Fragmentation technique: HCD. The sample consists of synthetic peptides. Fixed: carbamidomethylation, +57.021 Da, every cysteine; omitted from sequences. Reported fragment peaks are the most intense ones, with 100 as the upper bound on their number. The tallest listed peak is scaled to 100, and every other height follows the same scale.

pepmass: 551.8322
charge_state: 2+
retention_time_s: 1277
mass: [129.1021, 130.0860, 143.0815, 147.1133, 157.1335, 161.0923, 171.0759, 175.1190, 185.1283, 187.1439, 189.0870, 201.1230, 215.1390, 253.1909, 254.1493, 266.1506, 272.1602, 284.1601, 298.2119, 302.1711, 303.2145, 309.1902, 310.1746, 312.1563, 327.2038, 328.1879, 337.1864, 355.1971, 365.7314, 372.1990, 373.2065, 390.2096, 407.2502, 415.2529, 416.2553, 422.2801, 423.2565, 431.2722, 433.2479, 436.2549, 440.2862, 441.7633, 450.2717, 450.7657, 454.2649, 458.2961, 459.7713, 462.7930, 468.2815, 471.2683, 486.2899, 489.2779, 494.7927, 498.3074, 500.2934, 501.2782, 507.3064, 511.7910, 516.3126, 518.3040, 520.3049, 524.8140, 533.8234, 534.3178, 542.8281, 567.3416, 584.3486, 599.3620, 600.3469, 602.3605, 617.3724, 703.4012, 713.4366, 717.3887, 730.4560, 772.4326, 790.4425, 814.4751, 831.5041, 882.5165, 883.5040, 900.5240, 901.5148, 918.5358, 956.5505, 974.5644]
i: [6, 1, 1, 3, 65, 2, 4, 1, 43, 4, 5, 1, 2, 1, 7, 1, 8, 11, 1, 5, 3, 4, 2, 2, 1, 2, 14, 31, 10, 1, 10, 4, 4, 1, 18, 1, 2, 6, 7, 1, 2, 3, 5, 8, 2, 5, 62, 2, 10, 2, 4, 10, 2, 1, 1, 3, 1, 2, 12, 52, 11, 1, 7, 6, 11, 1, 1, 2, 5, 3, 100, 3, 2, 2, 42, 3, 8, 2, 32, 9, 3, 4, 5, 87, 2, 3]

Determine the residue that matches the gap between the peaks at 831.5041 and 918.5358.
Between the peaks lies a gap of 87.0317, matching serine (S), for which the residue mass is 87.0320.

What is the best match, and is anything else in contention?
ALSTIVSQRK, 0.99

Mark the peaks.
m/z 617.3724: y5+
m/z 918.5358: y8+
m/z 157.1335: a2+
m/z 459.7713: y8++
m/z 518.3040: y4+
m/z 185.1283: b2+
m/z 730.4560: y6+
m/z 831.5041: y7+
m/z 355.1971: b4-H2O+
m/z 416.2553: y7++
m/z 516.3126: y9++
m/z 542.8281: precursor-H2O++
m/z 284.1601: int LST-H2O
m/z 365.7314: y6++
m/z 468.2815: b5-H2O+
m/z 373.2065: b4+
m/z 450.7657: y8-H2O++
m/z 272.1602: b3+
m/z 254.1493: b3-H2O+
m/z 431.2722: y3+
m/z 129.1021: y1-H2O+
m/z 302.1711: int LST
m/z 458.2961: a5+
m/z 189.0870: int ST
m/z 901.5148: y8-NH3+
m/z 600.3469: y5-NH3+
m/z 171.0759: int ST-H2O
m/z 486.2899: b5+
m/z 900.5240: y8-H2O+
m/z 407.2502: y7-H2O++
m/z 187.1439: int TI-CO
m/z 309.1902: y5++
m/z 303.2145: y2+
m/z 501.2782: y4-NH3+
m/z 147.1133: y1+
m/z 161.0923: int ST-CO
m/z 215.1390: int TI
m/z 599.3620: y5-H2O+
m/z 471.2683: int VSQR
m/z 956.5505: b9+
m/z 713.4366: y6-NH3+
m/z 814.4751: y7-NH3+
m/z 201.1230: int LS
m/z 500.2934: y4-H2O+
m/z 507.3064: y9-H2O++
m/z 415.2529: int LSTI
m/z 372.1990: int SQR
m/z 130.0860: y1-NH3+

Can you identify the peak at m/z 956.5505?
Ion: b9+. m/z: 956.5505. Corresponds to the first 9 residues (ALSTIVSQR), charge 1+.

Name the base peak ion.
m/z 617.3724 is due to y5+, that is, the last 5 residues (VSQRK), charge 1+.

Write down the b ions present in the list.
b2, b3, b4, b5 and b9.